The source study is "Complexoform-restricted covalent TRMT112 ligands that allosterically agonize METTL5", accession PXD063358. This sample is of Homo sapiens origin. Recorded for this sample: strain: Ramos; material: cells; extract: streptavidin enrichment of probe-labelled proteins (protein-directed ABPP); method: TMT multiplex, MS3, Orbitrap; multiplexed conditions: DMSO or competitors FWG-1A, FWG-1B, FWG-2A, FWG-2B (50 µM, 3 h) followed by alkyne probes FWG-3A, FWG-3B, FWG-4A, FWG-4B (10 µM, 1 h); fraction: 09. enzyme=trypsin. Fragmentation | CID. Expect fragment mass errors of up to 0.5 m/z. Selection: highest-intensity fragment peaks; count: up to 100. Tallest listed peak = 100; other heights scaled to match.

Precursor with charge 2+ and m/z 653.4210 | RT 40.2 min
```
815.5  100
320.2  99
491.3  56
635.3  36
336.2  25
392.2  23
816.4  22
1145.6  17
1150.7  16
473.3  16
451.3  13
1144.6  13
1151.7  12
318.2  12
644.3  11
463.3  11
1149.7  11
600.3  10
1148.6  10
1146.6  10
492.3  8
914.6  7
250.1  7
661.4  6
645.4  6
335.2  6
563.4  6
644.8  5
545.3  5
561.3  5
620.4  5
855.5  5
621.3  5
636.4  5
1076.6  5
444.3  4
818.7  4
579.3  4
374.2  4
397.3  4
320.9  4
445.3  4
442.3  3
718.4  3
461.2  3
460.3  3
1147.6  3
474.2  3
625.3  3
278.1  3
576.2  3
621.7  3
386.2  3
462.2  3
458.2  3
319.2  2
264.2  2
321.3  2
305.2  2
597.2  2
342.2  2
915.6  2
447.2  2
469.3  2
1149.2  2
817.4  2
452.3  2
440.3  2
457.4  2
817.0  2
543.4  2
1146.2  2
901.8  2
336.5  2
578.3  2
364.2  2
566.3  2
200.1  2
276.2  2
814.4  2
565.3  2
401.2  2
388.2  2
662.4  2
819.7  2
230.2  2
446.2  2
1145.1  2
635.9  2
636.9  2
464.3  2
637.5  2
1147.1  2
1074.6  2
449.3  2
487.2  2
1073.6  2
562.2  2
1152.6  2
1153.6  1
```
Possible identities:
* (+304.21)-SVPGPLK(+304.21) | 90%
Formula: C48[13C]14H106N10[15N]4O15 | Mass error: -3.0 ppm | Bond coverage: 5 of 6 | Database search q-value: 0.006 | Protein: Serine/threonine-protein kinase 4 (STK4, Q13043) | Position in protein: 414-420 | Protein's organism: Homo sapiens | Residues the ladder does not order: P5-L6
Assigned peaks: b1 at 392.2; y1 at 451.3; y1 M+1 at 452.3; a2 at 463.3; b2-H2O at 473.3; b2-H2O M+1 at 474.2; b2 at 491.3; b2 M+1 at 492.3; y3 at 661.4; y3 M+1 at 662.4; y4 at 718.4; y5 at 815.5; y5 M+1 at 816.4; b6 at 855.5; y6 at 914.6; y6 M+1 at 915.6